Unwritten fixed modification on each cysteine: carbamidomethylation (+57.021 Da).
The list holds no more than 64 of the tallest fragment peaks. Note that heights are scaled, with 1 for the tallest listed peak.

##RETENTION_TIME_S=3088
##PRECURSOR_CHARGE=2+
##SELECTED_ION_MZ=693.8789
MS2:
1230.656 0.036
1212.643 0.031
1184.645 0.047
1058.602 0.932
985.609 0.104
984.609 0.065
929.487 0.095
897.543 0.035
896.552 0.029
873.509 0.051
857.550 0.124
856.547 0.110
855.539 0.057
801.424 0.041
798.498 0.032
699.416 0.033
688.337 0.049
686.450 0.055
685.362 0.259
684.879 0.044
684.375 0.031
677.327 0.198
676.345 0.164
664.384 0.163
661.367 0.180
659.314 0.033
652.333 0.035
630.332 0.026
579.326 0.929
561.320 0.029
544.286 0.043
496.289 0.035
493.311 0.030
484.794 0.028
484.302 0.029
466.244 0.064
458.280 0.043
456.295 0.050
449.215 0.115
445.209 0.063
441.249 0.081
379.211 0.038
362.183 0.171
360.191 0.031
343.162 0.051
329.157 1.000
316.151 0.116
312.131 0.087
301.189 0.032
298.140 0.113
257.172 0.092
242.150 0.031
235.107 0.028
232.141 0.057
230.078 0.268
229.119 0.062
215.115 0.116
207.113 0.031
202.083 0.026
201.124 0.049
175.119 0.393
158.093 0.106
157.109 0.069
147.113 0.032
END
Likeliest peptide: RGDPYVIQPSVR
Assignment confidence: 0.99
Runners-up: none
Calculated monoisotopic mass: 1385.7415 Da | Share of listed intensity explained: 45% | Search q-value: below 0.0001 | Species: Bombyx mori | Order taken from the database: G2-D3, P4-V6, P9-V11
Peak annotations:
| m/z | ion |
|---|---|
| 157.109 | y1-H2O+ |
| 158.093 | y1-NH3+ |
| 175.119 | y1+ |
| 242.150 | internal-IQ |
| 312.131 | b3-NH3+ |
| 329.157 | b3+ |
| 360.191 | internal-PYV |
| 441.249 | y4-NH3+ |
| 458.280 | y4+ |
| 684.879 | prec-H2O++ |
| 685.362 | prec-NH3++ |
| 688.337 | b6+ |
| 699.416 | y6+ |
| 801.424 | b7+ |
| 929.487 | b8+ |
| 1058.602 | y9+ |
| 1184.645 | a11+ |
| 1212.643 | b11+ |
| 1230.656 | y11+ |

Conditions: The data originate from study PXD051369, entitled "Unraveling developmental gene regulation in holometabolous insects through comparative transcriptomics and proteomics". organism=Bombyx mori. Sample conditions: material: whole animal; time: pupa, day 3 post-pupation; stage: pupa. Cleavage enzyme: trypsin. Spectra were acquired by HCD fragmentation; the instrument was Orbitrap Exploris 480.